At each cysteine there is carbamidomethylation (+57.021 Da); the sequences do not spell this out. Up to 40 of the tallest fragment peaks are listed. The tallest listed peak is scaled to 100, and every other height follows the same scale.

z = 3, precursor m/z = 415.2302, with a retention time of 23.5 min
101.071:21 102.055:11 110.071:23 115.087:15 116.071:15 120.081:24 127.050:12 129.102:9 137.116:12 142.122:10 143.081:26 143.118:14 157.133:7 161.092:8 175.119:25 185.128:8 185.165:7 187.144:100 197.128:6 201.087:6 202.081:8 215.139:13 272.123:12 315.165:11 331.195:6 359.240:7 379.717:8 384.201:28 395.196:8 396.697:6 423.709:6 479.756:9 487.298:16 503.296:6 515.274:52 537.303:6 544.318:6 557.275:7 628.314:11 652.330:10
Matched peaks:
m/z 175.119: y(1) +R
m/z 379.717: y(6)^2
m/z 479.756: y(8)^2 +AE
m/z 515.274: y(9)^2 +A
m/z 215.139: b(2) +TI
m/z 557.275: y(4)-NH3
m/z 628.314: y(5)-NH3
m/z 197.128: b(2)-H2O
m/z 187.144: a(2)
m/z 272.123: AAE internal
m/z 102.055: Imm-E
Candidate peptides: {"TIAAELAENRR": "90%"}
Modifications: none
Formula: C51H90N18O18
Monoisotopic mass: 1242.6680 Da
Precursor mass error: +0.6 ppm
Bond coverage: 4 of 10
Protein match: Myb/SANT-like DNA-binding domain-containing protein 7 (MSANTD7, A0A1W2PQ72)
Species: Homo sapiens
Observed mass: 1242.669 Da
Order not fixed by the main ion series: T1-I2, A4-E5, L6-R10

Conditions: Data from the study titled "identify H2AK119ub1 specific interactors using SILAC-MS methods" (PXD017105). Taxon: Homo sapiens. The protein sample was treated with trypsin for digestion. Setup: Q Exactive, HCD.